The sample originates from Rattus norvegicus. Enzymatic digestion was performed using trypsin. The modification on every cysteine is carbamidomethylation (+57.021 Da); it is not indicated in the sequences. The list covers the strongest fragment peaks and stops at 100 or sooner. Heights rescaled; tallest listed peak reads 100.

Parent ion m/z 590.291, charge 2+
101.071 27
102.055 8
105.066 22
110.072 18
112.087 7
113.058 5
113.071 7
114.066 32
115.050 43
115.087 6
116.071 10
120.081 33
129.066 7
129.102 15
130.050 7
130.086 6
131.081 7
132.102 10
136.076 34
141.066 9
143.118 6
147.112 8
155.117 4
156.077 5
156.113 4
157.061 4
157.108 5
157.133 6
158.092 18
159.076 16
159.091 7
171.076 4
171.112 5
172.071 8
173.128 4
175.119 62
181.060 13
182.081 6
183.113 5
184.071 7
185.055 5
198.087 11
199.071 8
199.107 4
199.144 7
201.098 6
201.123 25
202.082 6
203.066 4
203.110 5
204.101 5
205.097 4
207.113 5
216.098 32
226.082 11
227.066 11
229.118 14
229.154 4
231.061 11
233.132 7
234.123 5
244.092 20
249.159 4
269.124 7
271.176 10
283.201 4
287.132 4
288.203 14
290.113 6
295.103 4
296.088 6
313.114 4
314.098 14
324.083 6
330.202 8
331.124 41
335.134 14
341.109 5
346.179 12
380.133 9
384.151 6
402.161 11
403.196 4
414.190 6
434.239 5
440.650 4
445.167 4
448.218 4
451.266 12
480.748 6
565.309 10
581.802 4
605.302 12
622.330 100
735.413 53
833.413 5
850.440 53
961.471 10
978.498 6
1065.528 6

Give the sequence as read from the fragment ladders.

Precursor m/z 590.291, charge 2+, neutral mass 1178.567 Da.

Start at 19.018 (water plus a proton) and follow the y series from the C-terminus:
y1 175.119: +156.101 = R
y2 288.203: +113.084 = L/I
y3 451.266: +163.063 = Y
y4 565.309: +114.043 = N
y5 622.330: +57.021 = G
y6 735.413: +113.083 = L/I
y7 850.440: +115.027 = D
y8 978.498: +128.058 = Q
y9 1065.528: +87.030 = S
MH+ - last y ion: 114.05 = perhaps N, or G + G

For the b series, read from the N-terminus and start from a proton (1.007):
b ion 115.050: +114.043 = perhaps N, or G + G
b ion 202.082: +87.032 = S
b ion 445.167: +243.085 = tentatively D + Q, or E + N, or G + W, order unknown

Together the steps give <114.043>SQDLGNYLR, with each open stretch written as its mass. Each L may be isoleucine.

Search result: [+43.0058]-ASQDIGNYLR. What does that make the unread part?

- [+43.0058]-A: calculated 114.043, observed 114.043
The whole peptide comes to 1178.568 Da, against 1178.567 measured.

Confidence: 90%
Fragment ions:
175.12 y1+
288.20 y2+
451.27 y3+
565.31 y4+
622.33 y5+
735.41 y6+
850.44 y7+
978.50 y8+
1065.53 y9+
115.05 b1+
202.08 b2+
445.17 b4+
157.11 y1-H2O+
158.09 y1-NH3+
271.18 y2-NH3+
434.24 y3-NH3+
605.30 y5-NH3+
833.41 y7-NH3+
961.47 y8-NH3+
480.75 y8-H2O++
184.07 b2-H2O+
313.11 b3-NH3+
331.12 internal SQD
335.13 internal GNY
448.22 internal IGNY
101.07 imm(Q)
112.09 imm(R-NH3)
136.08 imm(Y)